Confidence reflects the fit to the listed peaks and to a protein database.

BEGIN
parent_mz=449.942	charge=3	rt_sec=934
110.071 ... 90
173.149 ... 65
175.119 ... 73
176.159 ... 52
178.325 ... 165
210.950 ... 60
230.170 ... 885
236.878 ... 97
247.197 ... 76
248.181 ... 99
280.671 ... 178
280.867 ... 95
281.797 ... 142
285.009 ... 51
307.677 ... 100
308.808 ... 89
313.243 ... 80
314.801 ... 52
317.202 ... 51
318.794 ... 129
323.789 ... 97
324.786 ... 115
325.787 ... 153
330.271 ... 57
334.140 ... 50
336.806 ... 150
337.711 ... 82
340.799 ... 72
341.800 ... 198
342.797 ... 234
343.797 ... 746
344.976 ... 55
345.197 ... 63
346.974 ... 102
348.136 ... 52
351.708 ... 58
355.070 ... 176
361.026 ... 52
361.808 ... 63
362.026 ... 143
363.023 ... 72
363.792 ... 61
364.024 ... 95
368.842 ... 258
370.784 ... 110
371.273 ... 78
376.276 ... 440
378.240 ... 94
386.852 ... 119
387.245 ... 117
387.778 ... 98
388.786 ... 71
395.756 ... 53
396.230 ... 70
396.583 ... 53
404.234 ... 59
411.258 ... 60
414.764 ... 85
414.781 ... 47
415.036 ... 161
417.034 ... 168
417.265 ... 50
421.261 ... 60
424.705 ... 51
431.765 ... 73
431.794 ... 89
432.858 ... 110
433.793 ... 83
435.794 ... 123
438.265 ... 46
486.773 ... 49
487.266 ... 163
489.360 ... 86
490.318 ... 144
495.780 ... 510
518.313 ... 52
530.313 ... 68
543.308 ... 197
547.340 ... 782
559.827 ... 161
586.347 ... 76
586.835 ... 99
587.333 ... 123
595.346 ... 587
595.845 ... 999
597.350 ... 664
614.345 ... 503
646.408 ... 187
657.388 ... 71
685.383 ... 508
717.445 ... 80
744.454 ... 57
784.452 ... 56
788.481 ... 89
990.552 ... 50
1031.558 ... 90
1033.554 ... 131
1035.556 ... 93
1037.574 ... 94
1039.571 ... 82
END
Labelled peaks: 376.276: y1 +K[+229.1629]; 490.318: y2 +N; 547.340: y3 +G; 646.408: y4 +V; 717.445: y5 +A; 788.481: y6 +A; 317.202: b1 +[+229.1629]-S; 404.234: b2 +S; 280.671: b3^2+ +R; 351.708: b5^2+ +AA; 486.773: b8^2+ +VGN; 530.313: y3-NH3; 543.308: b3-NH3; 614.345: b4-NH3; 307.677: b4-NH3^2+; 685.383: b5-NH3; 784.452: b6-NH3; 230.170: tag ion
Interpretation: [+229.1629]-SSRAAVGNK[+229.1629]
Estimated probability: 99%
Formula: C51[13C]8H104N16[15N]2O17
Explained intensity: 29%
Backbone bonds with an ion: 8 of 8
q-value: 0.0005
Source protein: Sarcoplasmic/endoplasmic reticulum calcium ATPase 1 (Atp2a1, Q8R429)
Location: 503-511
Species: Mus musculus

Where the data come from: The biological source of the sample is Mus musculus. Recorded for this sample: strain: C57BL/6J; material: quadriceps muscle; extract: TiO2 phosphopeptide enrichment (acetyl-lysine flow-through); sex: male; mixed groups: young, aged, aged + Corylin, pooled reference. Digestion: trypsin. What were the spectra measured on? Orbitrap Fusion Lumos.